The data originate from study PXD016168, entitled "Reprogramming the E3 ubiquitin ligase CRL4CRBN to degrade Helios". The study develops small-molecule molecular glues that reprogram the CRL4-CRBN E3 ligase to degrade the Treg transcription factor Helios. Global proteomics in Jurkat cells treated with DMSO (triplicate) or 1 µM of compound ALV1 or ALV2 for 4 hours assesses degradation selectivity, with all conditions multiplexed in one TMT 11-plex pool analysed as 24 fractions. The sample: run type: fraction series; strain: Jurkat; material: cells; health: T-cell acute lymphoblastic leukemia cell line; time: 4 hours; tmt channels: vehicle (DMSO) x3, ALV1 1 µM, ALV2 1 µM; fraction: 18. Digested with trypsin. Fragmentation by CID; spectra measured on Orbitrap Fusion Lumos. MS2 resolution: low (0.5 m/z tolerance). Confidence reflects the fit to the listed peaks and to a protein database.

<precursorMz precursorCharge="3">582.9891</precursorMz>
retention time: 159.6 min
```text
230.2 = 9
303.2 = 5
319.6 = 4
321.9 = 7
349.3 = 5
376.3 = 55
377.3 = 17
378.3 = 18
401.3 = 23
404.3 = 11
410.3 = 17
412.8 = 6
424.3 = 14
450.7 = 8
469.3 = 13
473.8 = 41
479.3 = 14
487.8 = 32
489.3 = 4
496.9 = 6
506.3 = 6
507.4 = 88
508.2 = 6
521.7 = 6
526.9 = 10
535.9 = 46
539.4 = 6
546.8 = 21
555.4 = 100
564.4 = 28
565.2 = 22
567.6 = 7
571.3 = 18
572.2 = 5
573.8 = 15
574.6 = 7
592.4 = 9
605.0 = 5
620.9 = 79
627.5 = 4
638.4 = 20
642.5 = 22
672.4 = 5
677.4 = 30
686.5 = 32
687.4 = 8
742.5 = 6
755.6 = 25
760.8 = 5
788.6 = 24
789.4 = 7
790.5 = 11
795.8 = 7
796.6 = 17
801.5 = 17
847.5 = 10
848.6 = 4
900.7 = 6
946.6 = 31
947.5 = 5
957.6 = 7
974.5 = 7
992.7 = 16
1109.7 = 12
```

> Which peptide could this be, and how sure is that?
TPVQPNPIVYMMK[TMT6plex] (prob. 0.99)

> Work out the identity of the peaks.
b10^2 at 555.4 | y2 at 507.4 | b11^2 at 620.9 | y1 at 376.3 | b9^2 at 473.8 | b12^2 at 686.5 | b9 at 946.6 | b12-H2O^2 at 677.4 | y4^2 at 401.3 | y3 at 638.4 | y4 at 801.5 | y1 M+1 at 377.3 | b8^2 at 424.3 | b10 at 1109.7 | b8 at 847.5 | y5^2 at 450.7 | y5 at 900.7 | y2 M+1 at 508.2 | b5-NH3 at 506.3 | b9 M+1 at 947.5 | b8 M+1 at 848.6